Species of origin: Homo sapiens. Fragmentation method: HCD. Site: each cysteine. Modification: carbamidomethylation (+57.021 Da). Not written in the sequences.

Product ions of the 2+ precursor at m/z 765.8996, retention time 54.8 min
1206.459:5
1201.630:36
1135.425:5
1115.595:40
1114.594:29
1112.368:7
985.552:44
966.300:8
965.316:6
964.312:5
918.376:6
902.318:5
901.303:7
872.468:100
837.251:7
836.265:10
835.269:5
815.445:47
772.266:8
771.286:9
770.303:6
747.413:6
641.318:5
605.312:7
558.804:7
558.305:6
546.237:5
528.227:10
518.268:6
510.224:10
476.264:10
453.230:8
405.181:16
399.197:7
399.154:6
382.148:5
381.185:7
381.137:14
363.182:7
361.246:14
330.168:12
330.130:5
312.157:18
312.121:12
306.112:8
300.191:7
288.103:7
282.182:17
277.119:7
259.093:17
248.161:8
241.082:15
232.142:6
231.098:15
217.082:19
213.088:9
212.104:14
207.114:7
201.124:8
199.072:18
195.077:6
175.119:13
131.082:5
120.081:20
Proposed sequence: ESISELGPLELMGR (confidence 0.99)
Molecular formula: C65H111N17O23S
Theoretical neutral mass: 1529.7759 Da
Error: +5.7 ppm
From protein: Synaptotagmin-12 (SYT12, Q8IV01)
Protein's organism: Homo sapiens
Precursor neutral mass: 1529.785 Da
Annotated peaks: y1 at 175.12, b2-H2O at 199.07, int. SI at 201.12, b2 at 217.08, y2 at 232.14, b3-H2O at 312.16, b3 at 330.17, y3 at 363.18, y4 at 476.26, b5-H2O at 528.23, b5 at 546.24, y5 at 605.31, b6-H2O at 641.32, y7 at 815.45, y8 at 872.47, y9 at 985.55, y10 at 1114.59, y10+i at 1115.60, y11 at 1201.63